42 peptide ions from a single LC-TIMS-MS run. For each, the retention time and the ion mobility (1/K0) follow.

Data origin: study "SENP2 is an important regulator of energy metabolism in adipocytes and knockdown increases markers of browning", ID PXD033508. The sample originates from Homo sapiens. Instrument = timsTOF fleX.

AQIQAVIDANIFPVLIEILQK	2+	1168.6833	81.1	1.297
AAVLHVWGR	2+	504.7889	22.5	0.853
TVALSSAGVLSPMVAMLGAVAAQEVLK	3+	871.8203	81.0	1.109
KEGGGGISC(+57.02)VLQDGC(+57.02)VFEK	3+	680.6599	38.9	0.849
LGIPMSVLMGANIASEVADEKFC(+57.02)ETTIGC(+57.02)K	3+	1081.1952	79.1	1.160
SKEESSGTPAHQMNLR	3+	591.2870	5.3	0.804
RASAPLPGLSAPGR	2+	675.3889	17.2	0.932
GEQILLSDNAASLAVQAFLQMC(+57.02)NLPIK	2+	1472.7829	80.6	1.422
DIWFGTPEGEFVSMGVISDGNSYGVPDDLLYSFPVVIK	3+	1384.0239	80.7	1.186
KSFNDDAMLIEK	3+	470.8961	22.4	0.749
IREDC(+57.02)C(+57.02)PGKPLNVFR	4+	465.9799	18.5	0.792
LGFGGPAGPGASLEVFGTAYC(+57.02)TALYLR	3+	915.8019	79.7	1.113
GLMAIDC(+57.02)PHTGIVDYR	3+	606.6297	34.8	0.831
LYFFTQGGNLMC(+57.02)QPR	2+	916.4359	54.9	1.100
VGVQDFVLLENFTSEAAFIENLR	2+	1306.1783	80.6	1.330
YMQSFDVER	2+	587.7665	22.0	0.866
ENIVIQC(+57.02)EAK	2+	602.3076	11.6	0.896
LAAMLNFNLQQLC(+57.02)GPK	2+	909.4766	63.6	1.083
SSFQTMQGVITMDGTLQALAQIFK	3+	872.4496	81.0	1.069
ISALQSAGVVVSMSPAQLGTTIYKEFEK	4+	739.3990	79.1	0.993
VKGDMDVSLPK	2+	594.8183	14.8	0.891
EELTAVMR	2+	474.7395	18.2	0.796
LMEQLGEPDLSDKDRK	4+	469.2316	17.6	0.727
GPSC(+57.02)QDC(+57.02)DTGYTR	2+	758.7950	5.3	0.920
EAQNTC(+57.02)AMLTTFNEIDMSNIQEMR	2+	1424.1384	67.7	1.353
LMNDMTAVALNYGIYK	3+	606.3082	56.6	0.885
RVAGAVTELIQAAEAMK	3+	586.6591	66.4	0.860
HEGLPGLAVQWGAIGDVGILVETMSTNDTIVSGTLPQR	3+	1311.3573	80.2	1.163
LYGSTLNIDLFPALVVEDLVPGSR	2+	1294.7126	80.7	1.325
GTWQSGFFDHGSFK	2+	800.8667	41.1	1.018
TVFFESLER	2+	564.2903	43.3	0.853
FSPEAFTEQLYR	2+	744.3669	53.5	0.987
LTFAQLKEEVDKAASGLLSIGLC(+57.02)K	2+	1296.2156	79.7	1.412
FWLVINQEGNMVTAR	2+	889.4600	59.8	1.084
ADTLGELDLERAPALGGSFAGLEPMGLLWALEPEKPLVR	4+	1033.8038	79.8	1.215
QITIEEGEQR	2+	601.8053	9.0	0.879
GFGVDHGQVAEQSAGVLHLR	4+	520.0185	30.0	0.821
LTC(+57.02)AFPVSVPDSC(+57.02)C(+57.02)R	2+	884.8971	36.3	1.059
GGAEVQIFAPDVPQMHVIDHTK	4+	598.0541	42.5	0.822
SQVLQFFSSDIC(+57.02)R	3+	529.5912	54.6	0.794
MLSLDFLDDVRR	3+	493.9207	59.5	0.762
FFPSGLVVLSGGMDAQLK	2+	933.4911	72.1	1.120